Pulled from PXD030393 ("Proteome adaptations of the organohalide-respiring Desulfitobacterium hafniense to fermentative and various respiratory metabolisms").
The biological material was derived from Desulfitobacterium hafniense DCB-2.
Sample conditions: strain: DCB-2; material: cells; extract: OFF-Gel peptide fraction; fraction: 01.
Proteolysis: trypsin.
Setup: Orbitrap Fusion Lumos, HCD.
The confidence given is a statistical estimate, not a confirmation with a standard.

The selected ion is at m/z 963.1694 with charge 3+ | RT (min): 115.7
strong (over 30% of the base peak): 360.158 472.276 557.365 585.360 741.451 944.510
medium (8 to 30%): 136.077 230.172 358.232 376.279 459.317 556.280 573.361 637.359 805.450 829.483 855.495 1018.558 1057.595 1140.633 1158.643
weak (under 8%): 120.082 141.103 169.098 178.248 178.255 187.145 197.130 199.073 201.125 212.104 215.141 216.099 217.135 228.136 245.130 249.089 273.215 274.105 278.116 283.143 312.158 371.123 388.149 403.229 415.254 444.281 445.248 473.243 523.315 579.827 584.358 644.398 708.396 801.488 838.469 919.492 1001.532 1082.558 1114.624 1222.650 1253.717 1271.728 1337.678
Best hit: [TMT6plex]-QGGIPFDITLNTDGFYNPANM[Oxidation]K[TMT6plex]
Reliability: 0.99
Chemical formula: C124[13C]8H201N29[15N]2O39S
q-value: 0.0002
Protein's organism: Desulfitobacterium hafniense
Measured neutral mass: 2886.486 Da
Fragment matches:
| m/z | ion |
|---|---|
| 376.279 | y1+ |
| 523.315 | y2+ |
| 637.359 | y3+ |
| 708.396 | y4+ |
| 805.450 | y5+ |
| 403.229 | y5++ |
| 919.492 | y6+ |
| 1082.558 | y7+ |
| 358.232 | b1+ |
| 415.254 | b2+ |
| 472.276 | b3+ |
| 585.360 | b4+ |
| 829.483 | b6+ |
| 944.510 | b7+ |
| 1057.595 | b8+ |
| 1158.643 | b9+ |
| 1271.728 | b10+ |
| 459.317 | y2-CH4SO+ |
| 573.361 | y3-CH4SO+ |
| 644.398 | y4-CH4SO+ |
| 741.451 | y5-CH4SO+ |
| 855.495 | y6-CH4SO+ |
| 1018.558 | y7-CH4SO+ |
| 1222.650 | y9-CH4SO+ |
| 1337.678 | y10-CH4SO+ |
| 1140.633 | b9-H2O+ |
| 1253.717 | b10-H2O+ |
| 444.281 | a3+ |
| 557.365 | a4+ |
| 801.488 | a6+ |
| 141.103 | internal-PA-CO |
| 169.098 | internal-PA |
| 187.145 | internal-IT-CO |
| 197.130 | internal-IT-H2O |
| 212.104 | internal-NP |
| 215.141 | internal-IT |
| 216.099 | internal-NT |
| 217.135 | internal-PF-CO |
| 228.136 | internal-LN |
| 245.130 | internal-PF |
| 274.105 | internal-TDG |
| 278.116 | internal-YN |
| 283.143 | internal-NPA |
| 360.158 | internal-PFD |
| 388.149 | internal-NTDG |
| 473.243 | internal-IPFD |
| 120.082 | Imm-F |
| 136.077 | Imm-Y |
| 230.172 | cleaved tag |